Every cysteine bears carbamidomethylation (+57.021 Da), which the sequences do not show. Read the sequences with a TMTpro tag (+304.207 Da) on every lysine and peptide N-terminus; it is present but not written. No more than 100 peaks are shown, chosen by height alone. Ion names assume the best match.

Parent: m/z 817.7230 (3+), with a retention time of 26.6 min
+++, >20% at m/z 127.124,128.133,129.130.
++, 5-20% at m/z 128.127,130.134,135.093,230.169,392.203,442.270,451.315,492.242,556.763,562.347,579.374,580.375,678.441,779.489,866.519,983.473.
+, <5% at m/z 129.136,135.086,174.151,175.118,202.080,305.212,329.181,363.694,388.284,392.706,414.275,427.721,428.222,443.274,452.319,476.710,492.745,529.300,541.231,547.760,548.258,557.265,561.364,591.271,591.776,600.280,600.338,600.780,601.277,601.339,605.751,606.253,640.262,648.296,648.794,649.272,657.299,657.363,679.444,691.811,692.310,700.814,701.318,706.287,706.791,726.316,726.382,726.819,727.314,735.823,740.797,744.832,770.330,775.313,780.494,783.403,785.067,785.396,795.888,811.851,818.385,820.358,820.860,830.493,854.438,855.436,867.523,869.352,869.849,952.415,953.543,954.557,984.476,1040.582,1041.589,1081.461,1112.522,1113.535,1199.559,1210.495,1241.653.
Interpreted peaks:
- 451.315: y1
- 579.374: y2
- 678.441: y3
- 779.489: y4
- 866.519: y5
- 953.543: y6
- 1040.582: y7
- 1241.653: y9
- 442.270: b1
- 529.300: b2
- 600.338: b3
- 657.363: b4
- 329.181: b4²⁺
- 952.415: b7
- 476.710: b7²⁺
- 1081.461: b8
- 541.231: b8²⁺
- 1210.495: b9
- 605.751: b9²⁺
- 649.272: b10²⁺
- 706.287: b11²⁺
- 561.364: y2-H2O
- 562.347: y2-NH3
- 726.382: b5-H3PO4
- 363.694: b5-H3PO4²⁺
- 783.403: b6-H3PO4
- 392.203: b6-H3PO4²⁺
- 854.438: b7-H3PO4
- 427.721: b7-H3PO4²⁺
- 983.473: b8-H3PO4
- 492.242: b8-H3PO4²⁺
- 1112.522: b9-H3PO4
- 556.763: b9-H3PO4²⁺
- 1199.559: b10-H3PO4
- 600.280: b10-H3PO4²⁺
- 640.262: b10-H2O²⁺
- 657.299: b11-H3PO4²⁺
- 700.814: b12-H3PO4²⁺
- 740.797: b12-H2O²⁺
- 414.275: a1
- 785.067: parent-H3PO4³⁺
- 202.080: int SN
- 305.212: cleaved tag
- 127.124: reporter
- 128.127: reporter
- 128.133: reporter
- 129.130: reporter
- 129.136: reporter
- 130.134: reporter
- 392.706: b6-H3PO4²⁺ 13C
- 428.222: b7-H3PO4²⁺ 13C
- 443.274: b1 13C
- 452.319: y1 13C
- 492.745: b8-H3PO4²⁺ 13C
- 557.265: b9-H3PO4²⁺ 13C
- 580.375: y2 13C
- 600.780: b10-H3PO4²⁺ 13C
- 601.277: b10-H3PO4²⁺ 13C2
- 601.339: b3 13C
- 606.253: b9²⁺ 13C
- 679.444: y3 13C
- 701.318: b12-H3PO4²⁺ 13C
- 706.791: b11²⁺ 13C
- 780.494: y4 13C
- 785.396: parent-H3PO4³⁺ 13C
- 855.436: b7-H3PO4 13C
- 867.523: y5 13C
- 984.476: b8-H3PO4 13C
- 1041.589: y7 13C
Proposed sequence: HSAGS[Phospho]GAEESNSSSTVQK
Est. probability: 0.99
Modified residues: phosphorylation on S5; Formula: C84[13C]14H162N25[15N]4O41P; Measured neutral mass: 2450.147 Da; Stretches of unproven order: S5-A7

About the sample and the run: The study covers Homo sapiens and Bos taurus. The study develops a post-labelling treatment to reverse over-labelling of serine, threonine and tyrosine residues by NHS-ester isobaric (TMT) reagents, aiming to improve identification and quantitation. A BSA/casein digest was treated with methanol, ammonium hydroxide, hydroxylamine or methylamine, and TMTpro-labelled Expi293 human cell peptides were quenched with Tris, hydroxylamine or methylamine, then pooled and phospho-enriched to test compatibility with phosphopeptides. Sample conditions: strain: Expi293; material: cell line tryptic peptides; treatment: pooled quench conditions; extract: phosphopeptide enriched (Zr IMAC); pooled channels: Tris, hydroxylamine, methylamine quench. Cleavage enzyme: trypsin. Tandem mass spectra were obtained on Orbitrap Ascend by means of HCD fragmentation.